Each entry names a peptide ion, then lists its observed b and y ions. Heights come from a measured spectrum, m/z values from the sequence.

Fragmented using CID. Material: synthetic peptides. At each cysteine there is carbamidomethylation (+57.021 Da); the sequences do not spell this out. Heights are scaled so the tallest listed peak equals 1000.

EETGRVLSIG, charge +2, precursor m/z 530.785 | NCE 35
Mz 189.123 Int 189 (y2); Mz 259.092 Int 81 (b2); Mz 276.155 Int 459 (y3); Mz 389.239 Int 162 (y4); Mz 401.743 Int 108 (y8^2+); Mz 417.162 Int 27 (b4);
Mz 436.727 Int 162 (b8^2+); Mz 466.264 Int 162 (y9^2+); Mz 488.308 Int 162 (y5); Mz 493.269 Int 1000 (b9^2+); Mz 573.263 Int 81 (b5); Mz 644.409 Int 162 (y6);
Mz 672.331 Int 162 (b6); Mz 701.430 Int 162 (y7); Mz 785.415 Int 567 (b7); Mz 802.478 Int 297 (y8); Mz 872.447 Int 324 (b8)

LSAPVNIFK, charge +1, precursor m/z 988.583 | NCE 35
Mz 294.181 Int 20 (y2); Mz 407.265 Int 70 (y3); Mz 468.282 Int 10 (b5); Mz 521.308 Int 220 (y4); Mz 582.325 Int 80 (b6); Mz 620.377 Int 30 (y5);
Mz 695.409 Int 190 (b7); Mz 717.429 Int 1000 (y6); Mz 788.466 Int 340 (y7); Mz 842.477 Int 90 (b8); Mz 875.499 Int 70 (y8)

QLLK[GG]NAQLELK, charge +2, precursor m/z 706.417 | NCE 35
Mz 242.150 Int 140 (b2); Mz 260.197 Int 320 (y2); Mz 315.695 Int 20 (y5^2+); Mz 355.234 Int 120 (b3); Mz 356.211 Int 90 (b5^2+); Mz 389.239 Int 340 (y3);
Mz 455.759 Int 20 (b7^2+); Mz 502.324 Int 430 (y4); Mz 512.301 Int 40 (b8^2+); Mz 529.304 Int 700 (y8^2+); Mz 576.822 Int 110 (b9^2+); Mz 585.846 Int 710 (y9^2+);
Mz 597.372 Int 190 (b4); Mz 630.382 Int 300 (y5); Mz 633.364 Int 120 (b10^2+); Mz 642.388 Int 220 (y10^2+); Mz 701.419 Int 50 (y6); Mz 711.415 Int 20 (b5);
Mz 782.452 Int 50 (b6); Mz 815.462 Int 1000 (y7); Mz 910.510 Int 70 (b7); Mz 1023.595 Int 120 (b8); Mz 1057.600 Int 200 (y8); Mz 1152.637 Int 120 (b9);
Mz 1170.684 Int 300 (y9); Mz 1265.721 Int 90 (b10); Mz 1283.768 Int 30 (y10)

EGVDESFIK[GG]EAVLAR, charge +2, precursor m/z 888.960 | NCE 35
Mz 286.140 Int 30 (b3); Mz 359.240 Int 510 (y3); Mz 401.167 Int 110 (b4); Mz 450.767 Int 70 (y7^2+); Mz 458.309 Int 360 (y4); Mz 507.309 Int 80 (y8^2+);
Mz 529.346 Int 440 (y5); Mz 530.209 Int 160 (b5); Mz 560.269 Int 30 (b9^2+); Mz 580.843 Int 300 (y9^2+); Mz 617.241 Int 80 (b6); Mz 624.359 Int 150 (y10^2+);
Mz 658.388 Int 750 (y6); Mz 660.309 Int 40 (b11^2+); Mz 688.880 Int 130 (y11^2+); Mz 709.844 Int 230 (b12^2+); Mz 746.394 Int 340 (y12^2+); Mz 764.310 Int 140 (b7);
Mz 766.386 Int 110 (b13^2+); Mz 795.928 Int 130 (y13^2+); Mz 824.439 Int 250 (y14^2+); Mz 877.394 Int 90 (b8); Mz 900.526 Int 1000 (y7); Mz 1013.610 Int 540 (y8);
Mz 1119.532 Int 160 (b9); Mz 1160.679 Int 420 (y9); Mz 1247.711 Int 470 (y10); Mz 1248.574 Int 280 (b10); Mz 1319.611 Int 130 (b11); Mz 1376.753 Int 230 (y11);
Mz 1418.680 Int 200 (b12); Mz 1491.780 Int 60 (y12); Mz 1531.764 Int 120 (b13); Mz 1602.801 Int 150 (b14)

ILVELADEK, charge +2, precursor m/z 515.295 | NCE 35
Mz 227.175 Int 270 (b2); Mz 276.155 Int 50 (y2); Mz 326.244 Int 60 (b3); Mz 391.182 Int 70 (y3); Mz 402.211 Int 50 (y7^2+); Mz 455.286 Int 50 (b4);
Mz 462.219 Int 90 (y4); Mz 568.370 Int 50 (b5); Mz 575.304 Int 80 (y5); Mz 639.408 Int 50 (b6); Mz 704.346 Int 220 (y6); Mz 754.435 Int 70 (b7);
Mz 803.415 Int 1000 (y7); Mz 916.499 Int 60 (y8)

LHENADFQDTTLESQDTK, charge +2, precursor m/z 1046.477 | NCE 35
Mz 363.187 Int 112 (y3); Mz 380.193 Int 247 (b3); Mz 491.246 Int 101 (y4); Mz 494.236 Int 101 (b4); Mz 565.273 Int 360 (b5); Mz 569.267 Int 22 (y10^2+);
Mz 578.278 Int 832 (y5); Mz 636.778 Int 34 (b11^2+); Mz 680.300 Int 629 (b6); Mz 693.320 Int 45 (b12^2+); Mz 707.321 Int 584 (y6); Mz 757.842 Int 56 (b13^2+);
Mz 799.863 Int 34 (y14^2+); Mz 801.358 Int 45 (b14^2+); Mz 820.405 Int 371 (y7); Mz 827.368 Int 483 (b7); Mz 856.884 Int 22 (y15^2+); Mz 865.387 Int 34 (b15^2+);
Mz 921.452 Int 405 (y8); Mz 922.900 Int 157 (b16^2+); Mz 955.427 Int 506 (b8); Mz 989.935 Int 67 (y17^2+); Mz 1022.500 Int 1000 (y9); Mz 1070.454 Int 618 (b9);
Mz 1137.527 Int 910 (y10); Mz 1171.501 Int 348 (b10); Mz 1265.586 Int 517 (y11); Mz 1272.549 Int 259 (b11); Mz 1385.633 Int 371 (b12); Mz 1412.654 Int 764 (y12);
Mz 1514.676 Int 629 (b13); Mz 1527.681 Int 562 (y13); Mz 1598.718 Int 270 (y14); Mz 1601.708 Int 157 (b14); Mz 1712.761 Int 449 (y15); Mz 1729.766 Int 79 (b15);
Mz 1841.804 Int 393 (y16); Mz 1844.793 Int 438 (b16)

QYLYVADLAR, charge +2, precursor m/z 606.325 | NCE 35
Mz 175.119 Int 20 (y1); Mz 246.156 Int 60 (y2); Mz 292.129 Int 100 (b2); Mz 359.240 Int 150 (y3); Mz 404.222 Int 30 (y7^2+); Mz 405.213 Int 190 (b3);
Mz 460.764 Int 60 (y8^2+); Mz 474.267 Int 250 (y4); Mz 542.295 Int 60 (y9^2+); Mz 545.304 Int 1000 (y5); Mz 568.277 Int 80 (b4); Mz 644.373 Int 770 (y6);
Mz 667.345 Int 80 (b5); Mz 738.382 Int 10 (b6); Mz 807.436 Int 490 (y7); Mz 853.409 Int 30 (b7); Mz 920.520 Int 230 (y8); Mz 966.493 Int 20 (b8);
Mz 1083.583 Int 10 (y9)

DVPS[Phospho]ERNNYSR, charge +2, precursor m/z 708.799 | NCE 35
Mz 405.204 Int 50 (y6^2+); Mz 469.726 Int 110 (y7^2+); Mz 553.225 Int 1000 (y8^2+); Mz 601.751 Int 350 (y9^2+); Mz 651.285 Int 610 (y10^2+); Mz 653.300 Int 30 (y5);
Mz 764.297 Int 20 (b6); Mz 809.401 Int 10 (y6); Mz 1105.442 Int 10 (y8)

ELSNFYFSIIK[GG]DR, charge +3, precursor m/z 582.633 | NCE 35
Mz 175.119 Int 30 (y1); Mz 243.134 Int 30 (b2); Mz 266.646 Int 220 (y3^2+); Mz 290.146 Int 160 (y2); Mz 323.188 Int 400 (y4^2+); Mz 379.730 Int 310 (y5^2+);
Mz 423.246 Int 470 (y6^2+); Mz 496.780 Int 800 (y7^2+); Mz 532.284 Int 300 (y3); Mz 645.368 Int 370 (y4); Mz 651.846 Int 1000 (y9^2+); Mz 708.867 Int 230 (y10^2+);
Mz 728.877 Int 20 (b11^2+); Mz 752.383 Int 440 (y11^2+); Mz 754.341 Int 30 (b6); Mz 758.452 Int 80 (y5); Mz 786.391 Int 10 (b12^2+); Mz 808.925 Int 10 (y12^2+);
Mz 845.484 Int 260 (y6); Mz 988.441 Int 10 (b8); Mz 992.552 Int 10 (y7)

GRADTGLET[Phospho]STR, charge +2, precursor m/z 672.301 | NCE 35
Mz 214.130 Int 80 (b2); Mz 276.167 Int 60 (y2); Mz 285.167 Int 40 (b3); Mz 363.199 Int 660 (y3); Mz 400.194 Int 1000 (b4); Mz 400.698 Int 180 (b8^2+);
Mz 491.206 Int 10 (b9^2+); Mz 501.242 Int 130 (b5); Mz 534.721 Int 10 (b10^2+); Mz 544.213 Int 100 (y4); Mz 558.263 Int 70 (b6); Mz 565.740 Int 20 (y10^2+);
Mz 585.245 Int 30 (b11^2+); Mz 643.790 Int 140 (y11^2+); Mz 786.339 Int 30 (y6); Mz 800.390 Int 360 (b8); Mz 843.361 Int 130 (y7); Mz 944.408 Int 550 (y8);
Mz 981.404 Int 80 (b9); Mz 1059.435 Int 30 (y9); Mz 1068.436 Int 10 (b10); Mz 1130.473 Int 80 (y10); Mz 1169.483 Int 30 (b11)

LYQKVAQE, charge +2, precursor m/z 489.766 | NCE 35
Mz 148.060 Int 40 (y1); Mz 276.119 Int 90 (y2); Mz 277.155 Int 380 (b2); Mz 347.156 Int 60 (y3); Mz 351.693 Int 70 (y6^2+); Mz 405.213 Int 130 (b3);
Mz 416.240 Int 100 (b7^2+); Mz 433.224 Int 120 (y7^2+); Mz 446.225 Int 60 (y4); Mz 533.308 Int 50 (b4); Mz 574.320 Int 270 (y5); Mz 632.377 Int 90 (b5);
Mz 702.378 Int 1000 (y6); Mz 703.414 Int 510 (b6); Mz 831.472 Int 200 (b7); Mz 865.441 Int 50 (y7)

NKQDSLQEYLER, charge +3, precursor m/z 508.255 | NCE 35
Mz 175.119 Int 80 (y1); Mz 209.126 Int 20 (y3^2+); Mz 243.145 Int 90 (b2); Mz 287.135 Int 40 (b5^2+); Mz 290.658 Int 80 (y4^2+); Mz 304.162 Int 290 (y2);
Mz 343.677 Int 190 (b6^2+); Mz 355.179 Int 80 (y5^2+); Mz 371.204 Int 50 (b3); Mz 407.706 Int 760 (b7^2+); Mz 417.246 Int 470 (y3); Mz 419.209 Int 660 (y6^2+);
Mz 472.228 Int 430 (b8^2+); Mz 475.751 Int 80 (y7^2+); Mz 486.231 Int 100 (b4); Mz 519.267 Int 40 (y8^2+); Mz 553.759 Int 290 (b9^2+); Mz 573.263 Int 230 (b5);
Mz 576.780 Int 40 (y9^2+); Mz 580.309 Int 750 (y4); Mz 610.301 Int 170 (b10^2+); Mz 640.810 Int 90 (y10^2+); Mz 674.823 Int 100 (b11^2+); Mz 686.347 Int 470 (b6);
Mz 704.857 Int 20 (y11^2+); Mz 709.352 Int 1000 (y5); Mz 814.405 Int 130 (b7); Mz 837.410 Int 370 (y6); Mz 943.448 Int 40 (b8)

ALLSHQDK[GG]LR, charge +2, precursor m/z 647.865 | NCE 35
Mz 185.128 Int 10 (b2); Mz 288.203 Int 90 (y2); Mz 298.213 Int 70 (b3); Mz 325.685 Int 10 (b6^2+); Mz 385.245 Int 60 (b4); Mz 387.217 Int 30 (y5^2+);
Mz 455.746 Int 710 (y6^2+); Mz 499.262 Int 880 (y7^2+); Mz 504.267 Int 150 (b8^2+); Mz 522.303 Int 150 (b5); Mz 530.341 Int 530 (y3); Mz 555.804 Int 1000 (y8^2+);
Mz 560.809 Int 30 (b9^2+); Mz 612.346 Int 180 (y9^2+); Mz 765.389 Int 280 (b7); Mz 773.426 Int 690 (y5); Mz 910.485 Int 400 (y6); Mz 997.517 Int 440 (y7);
Mz 1007.527 Int 50 (b8); Mz 1110.601 Int 90 (y8); Mz 1120.611 Int 120 (b9)

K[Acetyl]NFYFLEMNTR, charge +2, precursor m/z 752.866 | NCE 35
Mz 276.167 Int 50 (y2); Mz 285.156 Int 240 (b2); Mz 390.210 Int 200 (y3); Mz 432.224 Int 410 (b3); Mz 521.250 Int 570 (y4); Mz 595.287 Int 220 (b4);
Mz 610.792 Int 10 (y9^2+); Mz 650.293 Int 720 (y5); Mz 742.356 Int 150 (b5); Mz 763.377 Int 690 (y6); Mz 855.440 Int 200 (b6); Mz 910.445 Int 1000 (y7);
Mz 984.483 Int 230 (b7); Mz 1073.508 Int 850 (y8); Mz 1115.523 Int 120 (b8); Mz 1220.577 Int 640 (y9); Mz 1229.566 Int 60 (b9); Mz 1330.614 Int 40 (b10);
Mz 1334.620 Int 60 (y10)